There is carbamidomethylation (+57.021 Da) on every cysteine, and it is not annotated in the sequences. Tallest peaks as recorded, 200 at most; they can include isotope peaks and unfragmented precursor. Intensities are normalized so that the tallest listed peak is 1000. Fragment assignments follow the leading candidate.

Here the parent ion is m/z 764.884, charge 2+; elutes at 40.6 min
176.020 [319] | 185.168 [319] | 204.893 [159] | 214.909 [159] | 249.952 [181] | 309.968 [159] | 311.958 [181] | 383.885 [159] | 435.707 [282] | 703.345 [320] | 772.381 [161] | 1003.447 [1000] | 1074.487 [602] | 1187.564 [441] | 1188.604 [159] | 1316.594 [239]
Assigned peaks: 703.345 -> y7 | 1003.447 -> y10 | 1074.487 -> y11 | 1187.564 -> y12 | 1316.594 -> y13 | 185.168 -> a2
Interpretation: VLELAGNEAQNSGAR
Conf.: 0.90
Other possibilities: nothing close
Chemical formula: C62H105N21O24; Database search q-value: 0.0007; Residues whose order the peaks leave open: V1-L2, G6-E8, A9-R15

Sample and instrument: Species listed for the study: Pan troglodytes and Pongo pygmaeus. Experimental condition: material: sperm cells. Digestion of the proteins employed trypsin. Which instrument? Orbitrap Fusion.